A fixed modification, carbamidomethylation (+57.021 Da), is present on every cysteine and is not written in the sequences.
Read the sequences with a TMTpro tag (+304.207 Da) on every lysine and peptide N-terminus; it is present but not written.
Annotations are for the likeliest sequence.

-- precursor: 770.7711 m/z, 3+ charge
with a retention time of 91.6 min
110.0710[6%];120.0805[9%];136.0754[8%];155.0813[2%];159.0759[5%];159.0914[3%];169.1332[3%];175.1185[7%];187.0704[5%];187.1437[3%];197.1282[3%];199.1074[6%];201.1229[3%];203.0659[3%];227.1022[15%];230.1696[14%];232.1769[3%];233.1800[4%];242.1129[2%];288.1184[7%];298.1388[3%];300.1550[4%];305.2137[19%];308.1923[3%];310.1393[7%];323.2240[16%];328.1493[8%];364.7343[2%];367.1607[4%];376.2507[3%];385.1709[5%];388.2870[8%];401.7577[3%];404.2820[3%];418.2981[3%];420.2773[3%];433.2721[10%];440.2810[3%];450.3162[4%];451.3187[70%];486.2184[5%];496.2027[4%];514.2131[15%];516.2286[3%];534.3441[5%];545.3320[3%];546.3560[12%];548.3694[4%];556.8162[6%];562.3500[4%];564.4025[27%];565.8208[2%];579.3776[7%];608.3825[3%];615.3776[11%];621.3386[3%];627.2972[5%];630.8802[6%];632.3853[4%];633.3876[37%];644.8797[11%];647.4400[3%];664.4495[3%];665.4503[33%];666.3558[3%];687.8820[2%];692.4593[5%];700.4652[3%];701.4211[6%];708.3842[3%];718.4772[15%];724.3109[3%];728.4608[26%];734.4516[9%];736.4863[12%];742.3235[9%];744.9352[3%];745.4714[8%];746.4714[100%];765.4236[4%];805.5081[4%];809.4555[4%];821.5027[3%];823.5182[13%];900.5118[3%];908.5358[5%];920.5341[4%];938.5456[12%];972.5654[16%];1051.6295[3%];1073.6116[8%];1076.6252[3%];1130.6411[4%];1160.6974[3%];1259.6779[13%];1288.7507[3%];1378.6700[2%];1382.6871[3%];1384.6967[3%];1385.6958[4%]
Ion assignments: 159.0759 -> internal TG, 187.0704 -> internal GE, 199.1074 -> internal PE-CO, 201.1229 -> internal LS, 203.0659 -> internal DS, 227.1022 -> internal PE, 288.1184 -> internal ETG, 300.1550 -> internal GEL, 305.2137 -> cleaved tag, 310.1393 -> internal PET-H2O, 328.1493 -> internal PET, 385.1709 -> internal PETG, 433.2721 -> b1, 451.3187 -> y1, 514.2131 -> internal PETGE, 546.3560 -> b2, 564.4025 -> y2, 615.3776 -> b3-H2O, 627.2972 -> internal PETGEL, 633.3876 -> b3, 647.4400 -> y3-H2O, 665.4503 -> y3, 718.4772 -> y4-H2O, 728.4608 -> b4-H2O, 736.4863 -> y4, 746.4714 -> b4, 805.5081 -> y5-H2O, 823.5182 -> y5, 920.5341 -> y6-H2O, 938.5456 -> y6, 972.5654 -> b6, 1051.6295 -> y7, 1073.6116 -> b7, 1130.6411 -> b8, 1259.6779 -> b9
Interpretation: QLSLPETGELDSATLK - 0.99
PTMs: only the fixed ones
Theoretical neutral mass: 2309.2975 Da
Intensity explained: 65%
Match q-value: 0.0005

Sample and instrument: The origin of the sample is Homo sapiens. Enzyme used for proteolysis: trypsin. The mass spectrometer used was Orbitrap Exploris 480, with HCD as the fragmentation method.